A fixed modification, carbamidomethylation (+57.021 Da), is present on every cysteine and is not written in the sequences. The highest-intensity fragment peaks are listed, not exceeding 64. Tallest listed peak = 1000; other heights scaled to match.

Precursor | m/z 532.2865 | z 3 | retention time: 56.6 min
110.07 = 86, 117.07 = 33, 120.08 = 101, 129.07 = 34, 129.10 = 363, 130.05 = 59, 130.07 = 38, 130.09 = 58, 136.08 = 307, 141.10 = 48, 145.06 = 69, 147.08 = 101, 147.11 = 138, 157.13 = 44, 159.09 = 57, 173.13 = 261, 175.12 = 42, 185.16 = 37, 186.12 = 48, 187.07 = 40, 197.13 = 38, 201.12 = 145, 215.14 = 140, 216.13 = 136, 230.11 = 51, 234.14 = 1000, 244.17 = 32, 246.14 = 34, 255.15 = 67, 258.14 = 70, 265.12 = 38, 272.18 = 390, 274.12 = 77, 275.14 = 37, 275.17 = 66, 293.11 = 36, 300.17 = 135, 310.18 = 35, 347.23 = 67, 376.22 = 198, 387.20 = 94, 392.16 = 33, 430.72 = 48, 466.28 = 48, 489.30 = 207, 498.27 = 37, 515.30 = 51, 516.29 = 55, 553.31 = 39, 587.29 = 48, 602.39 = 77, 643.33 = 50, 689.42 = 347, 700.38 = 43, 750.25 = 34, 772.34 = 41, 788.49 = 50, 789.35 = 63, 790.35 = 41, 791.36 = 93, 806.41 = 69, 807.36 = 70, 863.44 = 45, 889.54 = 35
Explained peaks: 147.11 is y1; 275.17 is y2; 376.22 is y3; 489.30 is y4; 602.39 is y5; 689.42 is y6; 788.49 is y7; 889.54 is y8; 186.12 is b2; 300.17 is b3; 807.36 is b7; 129.10 is y1-H2O; 130.09 is y1-NH3; 258.14 is y2-NH3; 789.35 is b7-H2O; 272.18 is a3; 392.16 is int(NNY); 136.08 is immonium Y
Possible sequences: {"GKNNYETVSIITQK": 0.99}
Formula: C69H115N19O24
Monoisotopic mass: 1593.8362 Da
Explained intensity: 41%
Cleavages seen: 10 of 13
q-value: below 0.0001
Protein's organism: Nematostella vectensis
Neutral mass: 1593.838 Da
Order not shown by the fragments: G1-K2, N4-E6

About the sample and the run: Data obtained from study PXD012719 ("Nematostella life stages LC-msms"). Sample source (organism): Nematostella vectensis. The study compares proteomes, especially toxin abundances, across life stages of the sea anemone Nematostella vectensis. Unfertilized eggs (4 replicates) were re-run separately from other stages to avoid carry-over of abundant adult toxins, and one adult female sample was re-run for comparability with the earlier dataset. Protease for the digest: trypsin. Instrument: Q Exactive (fragmentation by HCD).